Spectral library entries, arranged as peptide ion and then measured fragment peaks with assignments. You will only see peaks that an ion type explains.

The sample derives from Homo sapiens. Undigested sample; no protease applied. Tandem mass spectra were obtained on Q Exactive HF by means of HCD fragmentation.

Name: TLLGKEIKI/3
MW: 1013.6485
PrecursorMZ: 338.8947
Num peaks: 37
74.061 21 a1
84.046 12 E-H2O immonium
84.082 10 K-NH3 immonium
86.098 100 L/I immonium
102.056 1 E immonium
132.103 14 y1
143.119 4 int. LG-CO
171.115 2 int. LG
186.126 7 int. GK
187.146 59 y3++
197.130 2 b2-H2O
199.183 11 int. LL-CO
215.141 8 b2
227.178 2 int. LL
242.189 3 y2-H2O
260.199 6 y2
297.159 2 int. GKE-H2O
299.210 3 int. LGK
307.202 1 y5-NH3++
315.169 2 int. GKE
315.717 2 y5++
335.221 2 y6-H2O++
344.227 10 y6++
371.232 2 int. KEI
373.286 2 y3
391.764 1 y7-H2O++
392.257 2 y7-NH3++
400.769 10 y7++
428.255 11 int. LGKE
457.312 2 y8++
484.318 2 y4-H2O
502.330 2 y4
513.344 1 b5
630.421 1 y5
669.437 1 y6-H2O
687.447 11 y6
800.533 1 y7
Confidence: 0.99

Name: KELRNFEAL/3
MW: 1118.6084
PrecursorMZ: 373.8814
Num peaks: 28
84.046 7 E-H2O immonium
84.082 38 K-NH3 immonium
86.098 100 L/I immonium
101.109 1 a1
102.056 11 E immonium
120.082 16 F immonium
132.103 75 y1
201.089 1 int. EA
203.141 5 y2
215.141 24 int. EL-CO
225.126 8 int. EL-H2O
240.137 3 b2-H2O
241.120 1 b2-NH3
243.136 10 int. EL
321.193 2 b5++
385.723 1 b6-H2O++
386.215 3 b6-NH3++
394.728 8 b6++
450.246 1 b7-H2O++
450.738 4 b7-NH3++
459.250 12 b7++
485.763 1 b8-H2O++
486.257 4 b8-NH3++
494.769 6 b8++
531.309 1 int. LRNF
624.351 1 b5-NH3
731.389 4 y6-H2O
917.493 2 b7
Confidence: 0.99

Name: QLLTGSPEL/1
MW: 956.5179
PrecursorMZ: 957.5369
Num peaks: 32
70.066 17 P immonium
86.098 19 L/I immonium
101.072 10 a1
197.130 6 int. LT-H2O
199.110 8 int. PE-CO
214.157 13 a2
215.141 8 int. LT
227.105 33 int. PE
228.100 7 int. TGS-H2O
242.153 22 b2
243.136 6 y2-H2O
246.111 10 int. TGS
261.147 6 y2
340.190 7 y3-H2O
355.237 20 b3
358.201 100 y3
359.199 5 int. LTGS
427.220 6 y4-H2O
438.275 5 b4-H2O
439.259 15 b4-NH3
445.233 12 y4
456.285 7 b4
484.245 6 y5-H2O
513.309 5 b5
572.346 8 a6
582.330 18 b6-H2O
583.316 5 b6-NH3
585.292 5 y6-H2O
600.341 12 b6
603.305 6 y6
716.385 6 y7
939.521 13 precursor-H2O
Confidence: 0.99

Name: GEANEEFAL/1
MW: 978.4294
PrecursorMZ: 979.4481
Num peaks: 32
86.098 10 L/I immonium
102.056 17 E immonium
120.082 34 F immonium
187.073 100 b2
203.141 20 y2
258.111 71 b3
297.123 17 int. EAN-H2O
315.133 51 int. EAN
330.148 14 int. EFA-H2O
348.160 11 int. EFA
350.211 9 y3
354.145 11 b4-H2O
355.128 54 b4-NH3
372.155 30 b4
373.139 91 int. NEE
388.153 34 int. EEF-H2O
406.164 26 int. EEF
444.176 43 int. EANE
477.203 9 int. EEFA
483.187 19 b5-H2O
484.171 58 b5-NH3
501.199 47 b5
520.209 21 int. NEEF
612.233 22 b6-H2O
613.216 47 b6-NH3
630.244 29 b6
759.303 16 b7-H2O
760.283 16 b7-NH3
777.312 11 b7
830.337 10 b8-H2O
831.324 13 b8-NH3
848.351 9 b8
Confidence: 0.99